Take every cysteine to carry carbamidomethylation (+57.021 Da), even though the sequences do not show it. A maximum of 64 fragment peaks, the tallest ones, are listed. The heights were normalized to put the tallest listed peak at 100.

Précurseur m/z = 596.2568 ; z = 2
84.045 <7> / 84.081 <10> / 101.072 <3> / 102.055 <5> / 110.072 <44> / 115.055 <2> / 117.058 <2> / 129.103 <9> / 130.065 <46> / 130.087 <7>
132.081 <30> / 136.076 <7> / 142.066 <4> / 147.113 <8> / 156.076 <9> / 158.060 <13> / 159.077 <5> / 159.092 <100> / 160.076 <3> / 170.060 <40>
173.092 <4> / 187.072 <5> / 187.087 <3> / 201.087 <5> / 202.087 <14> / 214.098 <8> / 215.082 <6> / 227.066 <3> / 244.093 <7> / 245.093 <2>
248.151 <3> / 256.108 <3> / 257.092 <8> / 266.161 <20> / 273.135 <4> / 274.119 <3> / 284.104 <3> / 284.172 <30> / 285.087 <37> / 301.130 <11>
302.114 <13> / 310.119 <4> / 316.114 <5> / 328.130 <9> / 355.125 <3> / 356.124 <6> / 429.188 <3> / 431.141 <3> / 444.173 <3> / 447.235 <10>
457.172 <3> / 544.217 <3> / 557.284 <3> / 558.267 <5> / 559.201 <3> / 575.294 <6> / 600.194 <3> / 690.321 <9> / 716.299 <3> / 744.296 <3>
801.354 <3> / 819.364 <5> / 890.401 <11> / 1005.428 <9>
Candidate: WDAEDQYHK
Probability correct: 99%
Other candidates: none in contention
Chemical formula: C53H70N14O18; Monoisotopic mass: 1190.4993 Da; Explained intensity: 59%; Backbone bonds with an ion: 8 of 8; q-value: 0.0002; Stretches of unproven order: none
What each peak is:
147.113 → y1
284.172 → y2
447.235 → y3
575.294 → y4
690.321 → y5
819.364 → y6
890.401 → y7
1005.428 → y8
302.114 → b2
129.103 → y1-H2O
130.087 → y1-NH3
266.161 → y2-H2O
557.284 → y4-H2O
558.267 → y4-NH3
801.354 → y6-H2O
284.104 → b2-H2O
274.119 → a2
159.077 → int(DA-CO)
173.092 → int(AE-CO)
187.072 → int(DA)
201.087 → int(AE)
244.093 → int(DQ)
273.135 → int(YH-CO)
301.130 → int(YH)
316.114 → int(DAE)
429.188 → int(QYH)
431.141 → int(DAED)
444.173 → int(AEDQ)
544.217 → int(DQYH)
84.045 → imm. E-H2O
84.081 → imm. K-NH3
101.072 → imm. Q
102.055 → imm. E
110.072 → imm. H
136.076 → imm. Y
159.092 → imm. W

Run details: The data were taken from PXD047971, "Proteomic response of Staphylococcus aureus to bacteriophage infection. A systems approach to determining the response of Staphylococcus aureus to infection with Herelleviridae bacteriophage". Organism: Staphylococcus aureus. Cells were lysed with lysostaphin and deoxycholate, reduced with TCEP, alkylated with chloroacetamide, precipitated with chloroform-methanol, digested with trypsin and desalted on C18. Analysis was by nanoLC reversed-phase C18 on a Q Exactive HF-X with nano-ESI. Conditions of this sample: strain: SA191REV (sequence type 239); material: cells; medium: LB. Proteolysis: trypsin.